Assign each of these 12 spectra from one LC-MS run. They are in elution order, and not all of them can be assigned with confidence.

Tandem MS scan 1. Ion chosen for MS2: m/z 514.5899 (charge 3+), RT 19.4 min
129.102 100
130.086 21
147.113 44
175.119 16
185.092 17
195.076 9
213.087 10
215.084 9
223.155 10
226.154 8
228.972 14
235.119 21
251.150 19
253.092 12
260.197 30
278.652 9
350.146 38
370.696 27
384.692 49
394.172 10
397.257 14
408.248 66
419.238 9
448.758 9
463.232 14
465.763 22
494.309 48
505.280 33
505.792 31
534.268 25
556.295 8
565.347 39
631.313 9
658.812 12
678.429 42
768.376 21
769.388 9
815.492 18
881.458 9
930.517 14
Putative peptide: PKPSLLC(cam)THSGGC(cam)K, 35%; or something else, 65%
Peak identities: 129.10 (y1-18), 130.09 (y1-17), 147.11 (y1), 226.15 (b2), 658.81 (y12^2)

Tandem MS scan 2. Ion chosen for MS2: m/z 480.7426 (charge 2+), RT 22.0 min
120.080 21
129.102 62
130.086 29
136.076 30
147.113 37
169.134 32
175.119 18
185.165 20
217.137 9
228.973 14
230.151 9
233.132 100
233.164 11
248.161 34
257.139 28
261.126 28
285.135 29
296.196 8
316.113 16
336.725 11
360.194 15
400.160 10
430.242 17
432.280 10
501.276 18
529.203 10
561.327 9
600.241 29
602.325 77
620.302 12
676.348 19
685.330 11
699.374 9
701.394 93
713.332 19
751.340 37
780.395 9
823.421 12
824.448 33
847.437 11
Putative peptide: HFN(deam)EALTK, 99%
Chemical formula: C43H65N11O14; Calculated mass: 959.4712 Da; Residues whose order the peaks leave open: none
Peak identities: 120.08 (immonium F), 129.10 (y1-18), 130.09 (y1-17), 147.11 (y1), 230.15 (y2-18), 248.16 (y2), 257.14 (a2), 285.14 (b2), 316.11 (int. N(deam)EA), 400.16 (b3), 432.28 (y4), 529.20 (b4), 561.33 (y5), 600.24 (b5), 676.35 (y6), 685.33 (a6), 713.33 (b6), 823.42 (y7)

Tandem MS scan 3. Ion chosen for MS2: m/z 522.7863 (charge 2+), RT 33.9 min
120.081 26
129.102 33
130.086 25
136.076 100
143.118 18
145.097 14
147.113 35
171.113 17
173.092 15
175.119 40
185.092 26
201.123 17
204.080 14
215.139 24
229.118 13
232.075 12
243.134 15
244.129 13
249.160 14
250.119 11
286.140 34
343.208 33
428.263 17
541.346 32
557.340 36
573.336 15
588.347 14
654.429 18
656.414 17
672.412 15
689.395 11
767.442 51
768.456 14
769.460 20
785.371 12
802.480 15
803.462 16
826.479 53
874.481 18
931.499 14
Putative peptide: C(cam)AVHFGLIK, 50%; or something else, 50%
Peak identities: 120.08 (immonium F), 129.10 (y1-18), 130.09 (y1-17), 147.11 (y1), 204.08 (a2), 232.08 (b2), 785.37 (b7)

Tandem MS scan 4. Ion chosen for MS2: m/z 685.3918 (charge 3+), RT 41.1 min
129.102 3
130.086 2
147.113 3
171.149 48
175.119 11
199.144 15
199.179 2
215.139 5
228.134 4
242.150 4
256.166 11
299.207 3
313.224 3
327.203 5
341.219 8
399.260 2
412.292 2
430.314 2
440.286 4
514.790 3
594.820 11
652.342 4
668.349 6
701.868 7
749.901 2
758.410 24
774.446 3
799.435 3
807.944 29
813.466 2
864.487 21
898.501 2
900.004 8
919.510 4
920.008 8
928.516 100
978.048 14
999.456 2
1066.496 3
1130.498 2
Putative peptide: VVGALVIVDREEGASEK(me)LR, 85%; or something else, 15%
Chemical formula: C89H156N26O29; Calculated mass: 2053.1532 Da; Residues whose order the peaks leave open: V8-D9, R10-E12, G13-E16, K17-L18
Peak identities: 171.15 (a2), 175.12 (y1), 199.14 (b2), 228.13 (int. VGA), 242.15 (int. GAL), 256.17 (b3), 299.21 (a4), 327.20 (b4), 341.22 (int. VGAL), 412.29 (a5), 430.31 (y3), 440.29 (b5), 594.82 (y10^2), 701.87 (y12^2), 749.90 (y13-17^2), 758.41 (y13^2), 774.45 (y7), 799.44 (y14-17^2), 807.94 (y14^2), 864.49 (y15^2), 900.00 (y16^2), 919.51 (y17-18^2), 920.01 (y17-17^2), 928.52 (y17^2), 978.05 (y18^2)

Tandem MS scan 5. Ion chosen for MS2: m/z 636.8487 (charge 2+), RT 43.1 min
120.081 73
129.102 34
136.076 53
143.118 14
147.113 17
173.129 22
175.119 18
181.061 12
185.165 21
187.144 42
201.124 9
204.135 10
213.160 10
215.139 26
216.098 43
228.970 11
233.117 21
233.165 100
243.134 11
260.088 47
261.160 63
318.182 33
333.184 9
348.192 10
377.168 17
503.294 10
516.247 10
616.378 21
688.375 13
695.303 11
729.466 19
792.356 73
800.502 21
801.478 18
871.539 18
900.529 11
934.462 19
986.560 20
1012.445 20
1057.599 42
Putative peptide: SQADAAILAVSAR, 99%
Chemical formula: C53H93N17O19; Calculated mass: 1271.6834 Da; Residues whose order the peaks leave open: S1-Q2, A9-V10, S11-A12
Peak identities: 175.12 (y1), 216.10 (b2), 333.18 (y3), 503.29 (y5), 616.38 (y6), 729.47 (y7), 800.50 (y8), 871.54 (y9), 986.56 (y10), 1057.60 (y11)

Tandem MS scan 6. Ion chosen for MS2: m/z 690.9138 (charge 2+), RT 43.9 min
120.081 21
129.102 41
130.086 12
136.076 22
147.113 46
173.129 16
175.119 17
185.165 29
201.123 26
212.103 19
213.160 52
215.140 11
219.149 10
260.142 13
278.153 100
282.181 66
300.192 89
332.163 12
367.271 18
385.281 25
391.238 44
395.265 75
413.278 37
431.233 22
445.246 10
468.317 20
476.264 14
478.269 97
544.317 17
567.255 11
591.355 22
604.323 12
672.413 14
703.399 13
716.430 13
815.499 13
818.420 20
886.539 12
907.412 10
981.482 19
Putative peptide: VAPNLAVGNTVVVK, 90%
Chemical formula: C62H109N17O18; Calculated mass: 1379.8136 Da; Residues whose order the peaks leave open: V1-L5, G8-V13
Peak identities: 129.10 (y1-18), 130.09 (y1-17), 147.11 (y1), 478.27 (b5-17), 716.43 (y7), 815.50 (y8), 886.54 (y9)

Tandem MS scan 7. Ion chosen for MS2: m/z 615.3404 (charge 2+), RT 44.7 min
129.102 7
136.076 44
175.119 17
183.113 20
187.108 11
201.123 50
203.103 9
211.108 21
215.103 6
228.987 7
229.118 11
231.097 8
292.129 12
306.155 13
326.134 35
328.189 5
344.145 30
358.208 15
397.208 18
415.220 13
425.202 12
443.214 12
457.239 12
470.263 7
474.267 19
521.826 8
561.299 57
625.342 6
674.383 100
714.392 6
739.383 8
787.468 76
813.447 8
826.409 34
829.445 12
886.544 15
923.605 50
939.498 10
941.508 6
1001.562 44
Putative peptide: unidentified

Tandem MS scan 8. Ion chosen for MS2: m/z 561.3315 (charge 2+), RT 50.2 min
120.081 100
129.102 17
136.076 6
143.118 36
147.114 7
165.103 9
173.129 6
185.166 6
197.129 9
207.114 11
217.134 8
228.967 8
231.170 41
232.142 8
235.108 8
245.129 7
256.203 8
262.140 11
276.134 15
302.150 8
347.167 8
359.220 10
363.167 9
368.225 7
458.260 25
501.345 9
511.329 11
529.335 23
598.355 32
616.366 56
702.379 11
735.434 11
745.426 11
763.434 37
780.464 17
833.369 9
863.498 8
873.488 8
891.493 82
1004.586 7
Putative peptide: LK(me)SSVSFQLV, 85%; or something else, 15%
Chemical formula: C52H88N12O15; Calculated mass: 1120.6492 Da; Residues whose order the peaks leave open: L1-K2, S3-V5
Peak identities: 120.08 (immonium F), 207.11 (int. SF-28), 231.17 (y2), 235.11 (int. SF), 256.20 (b2), 276.13 (int. FQ), 363.17 (int. SFQ), 511.33 (b5-18), 529.34 (b5), 598.36 (b6-18), 616.37 (b6), 745.43 (b7-18), 763.43 (b7), 863.50 (a8), 873.49 (b8-18), 891.49 (b8), 1004.59 (b9)

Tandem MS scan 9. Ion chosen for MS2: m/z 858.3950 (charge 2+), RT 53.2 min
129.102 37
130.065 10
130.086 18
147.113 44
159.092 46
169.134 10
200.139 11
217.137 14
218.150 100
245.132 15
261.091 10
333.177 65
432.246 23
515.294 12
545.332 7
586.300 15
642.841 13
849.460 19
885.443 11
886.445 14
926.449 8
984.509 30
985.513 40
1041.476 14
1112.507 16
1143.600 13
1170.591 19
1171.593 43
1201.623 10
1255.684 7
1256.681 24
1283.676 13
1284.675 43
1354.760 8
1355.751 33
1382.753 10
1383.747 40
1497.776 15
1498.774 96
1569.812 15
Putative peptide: LMMEVAN(deam)SGTLYEEK, 85%; or something else, 15%
Chemical formula: C73H118N16O27S2; Calculated mass: 1714.7794 Da; Residues whose order the peaks leave open: L1-M2, M3-V5, S8-E14
Peak identities: 129.10 (y1-18), 130.09 (y1-17), 147.11 (y1), 217.14 (a2), 245.13 (b2), 926.45 (y8), 1041.48 (y9), 1112.51 (y10)

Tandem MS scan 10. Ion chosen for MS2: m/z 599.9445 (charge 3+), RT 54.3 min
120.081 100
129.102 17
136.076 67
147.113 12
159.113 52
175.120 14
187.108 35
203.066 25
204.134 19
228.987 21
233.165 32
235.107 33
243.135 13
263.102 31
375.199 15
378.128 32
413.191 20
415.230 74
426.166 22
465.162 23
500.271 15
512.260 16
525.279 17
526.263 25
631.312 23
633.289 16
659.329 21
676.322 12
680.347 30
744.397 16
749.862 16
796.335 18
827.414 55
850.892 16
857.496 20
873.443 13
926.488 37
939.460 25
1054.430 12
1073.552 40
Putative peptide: KLED(me)MIEEYEEAER, 50%; or KLE(me)DMIEEYEEAER, 30%; or K(me)LEDMIEEYEEAER, 5%
The site of the modification is ambiguous.
Peak identities for the leading candidate: 136.08 (immonium Y), 175.12 (y1), 375.20 (y3), 500.27 (b4), 631.31 (b5), 633.29 (y5), 744.40 (b6), 796.34 (y6), 873.44 (b7), 1054.43 (y8)

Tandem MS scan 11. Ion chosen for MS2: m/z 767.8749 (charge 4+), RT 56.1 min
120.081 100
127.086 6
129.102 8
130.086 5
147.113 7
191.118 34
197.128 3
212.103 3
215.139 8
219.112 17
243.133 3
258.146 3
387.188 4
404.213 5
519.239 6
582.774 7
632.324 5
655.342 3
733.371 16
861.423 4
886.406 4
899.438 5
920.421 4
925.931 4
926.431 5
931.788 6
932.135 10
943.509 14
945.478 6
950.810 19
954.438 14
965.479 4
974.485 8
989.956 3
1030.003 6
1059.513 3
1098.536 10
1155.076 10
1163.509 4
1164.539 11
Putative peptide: no peptide assigned

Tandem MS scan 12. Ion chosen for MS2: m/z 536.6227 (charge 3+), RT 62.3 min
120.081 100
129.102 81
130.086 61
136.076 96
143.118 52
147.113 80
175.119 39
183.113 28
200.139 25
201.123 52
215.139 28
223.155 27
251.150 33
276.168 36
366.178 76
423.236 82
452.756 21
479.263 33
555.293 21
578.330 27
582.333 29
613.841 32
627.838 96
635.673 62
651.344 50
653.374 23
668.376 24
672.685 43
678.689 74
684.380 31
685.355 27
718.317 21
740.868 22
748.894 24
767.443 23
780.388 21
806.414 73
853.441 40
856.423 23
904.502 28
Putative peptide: DLHIVYDVAHNIAK, 99%
Chemical formula: C73H114N20O21; Calculated mass: 1606.8467 Da; Residues whose order the peaks leave open: D1-H3, Y6-D7, H10-A13
Peak identities: 129.10 (y1-18), 130.09 (y1-17), 136.08 (immonium Y), 147.11 (y1), 200.14 (y2-18), 201.12 (a2), 366.18 (b3), 479.26 (b4), 578.33 (b5), 582.33 (y5), 653.37 (y6), 856.42 (b7)

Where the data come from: The protease used was trypsin. MS2 spectra: HCD, acquired on Orbitrap Exploris 480.